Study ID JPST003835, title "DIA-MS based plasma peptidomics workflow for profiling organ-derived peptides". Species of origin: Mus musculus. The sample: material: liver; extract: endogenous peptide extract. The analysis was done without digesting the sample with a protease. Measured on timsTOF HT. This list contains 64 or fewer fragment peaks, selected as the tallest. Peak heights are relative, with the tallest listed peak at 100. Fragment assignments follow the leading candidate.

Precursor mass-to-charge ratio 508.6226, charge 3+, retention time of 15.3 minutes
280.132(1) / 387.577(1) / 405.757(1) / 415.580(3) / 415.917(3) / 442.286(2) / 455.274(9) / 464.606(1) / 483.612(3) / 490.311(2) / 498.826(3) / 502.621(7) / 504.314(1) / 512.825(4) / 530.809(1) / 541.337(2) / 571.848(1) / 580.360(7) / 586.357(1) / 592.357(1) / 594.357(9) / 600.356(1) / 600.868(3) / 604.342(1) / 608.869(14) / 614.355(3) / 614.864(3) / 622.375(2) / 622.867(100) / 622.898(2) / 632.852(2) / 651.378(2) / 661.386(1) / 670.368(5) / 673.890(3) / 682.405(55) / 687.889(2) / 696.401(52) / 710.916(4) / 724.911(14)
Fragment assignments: 280.13 is y3 | 670.37 is y12 2+ | 405.76 is b7 2+ | 512.83 is b9 2+ | 594.36 is b10 2+ | 622.87 is b11 2+ | 696.40 is b12 2+ | 724.91 is b13 2+ | 580.36 is b5-NH3 | 504.31 is b9-NH3 2+ | 614.36 is b11-NH3 2+ | 687.89 is b12-NH3 2+ | 502.62 is precursor-H2O 3+
Likeliest peptide: ALKRQGRTLYGFGG
Certainty: 99%
PTMs: none
Chemical formula: C68H110N22O18
Explained intensity: 62%
Bond coverage: 7 of 13
Measured neutral mass: 1522.846 Da
Residues whose order the peaks leave open: A1-L2, K3-R7, T8-L9